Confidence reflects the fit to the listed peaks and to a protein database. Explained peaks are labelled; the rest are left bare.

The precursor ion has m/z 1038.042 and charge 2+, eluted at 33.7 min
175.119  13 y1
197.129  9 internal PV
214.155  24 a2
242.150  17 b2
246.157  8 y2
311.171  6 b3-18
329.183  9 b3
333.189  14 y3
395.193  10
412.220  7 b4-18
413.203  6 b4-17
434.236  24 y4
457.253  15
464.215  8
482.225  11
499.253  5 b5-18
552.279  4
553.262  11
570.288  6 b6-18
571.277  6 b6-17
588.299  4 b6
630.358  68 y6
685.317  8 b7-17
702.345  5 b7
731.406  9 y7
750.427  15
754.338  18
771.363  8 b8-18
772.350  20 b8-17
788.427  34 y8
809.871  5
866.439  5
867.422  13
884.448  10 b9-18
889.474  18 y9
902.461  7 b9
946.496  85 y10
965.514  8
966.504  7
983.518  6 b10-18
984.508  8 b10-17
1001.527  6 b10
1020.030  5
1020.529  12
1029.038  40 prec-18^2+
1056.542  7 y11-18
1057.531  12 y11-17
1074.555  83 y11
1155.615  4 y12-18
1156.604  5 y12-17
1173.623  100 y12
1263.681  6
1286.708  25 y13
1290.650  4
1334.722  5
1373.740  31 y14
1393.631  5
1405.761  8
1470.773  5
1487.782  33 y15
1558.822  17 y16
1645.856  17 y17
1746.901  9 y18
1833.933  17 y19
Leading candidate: QLSTSANSIVQGTGTPVTSAR 99%
Mods: none
Molecular formula: C85H147N27O33
Share of listed intensity explained: 82%
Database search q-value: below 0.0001
Species: Photorhabdus laumondii
Neutral mass: 2074.069 Da
Order not fixed by the main ion series: Q1-L2, P16-V17

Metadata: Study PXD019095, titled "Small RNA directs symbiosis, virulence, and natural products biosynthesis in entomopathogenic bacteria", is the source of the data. The biological source of the sample is Photorhabdus laumondii. The proteins were cleaved with trypsin. Measurements were performed with Q Exactive as the instrument.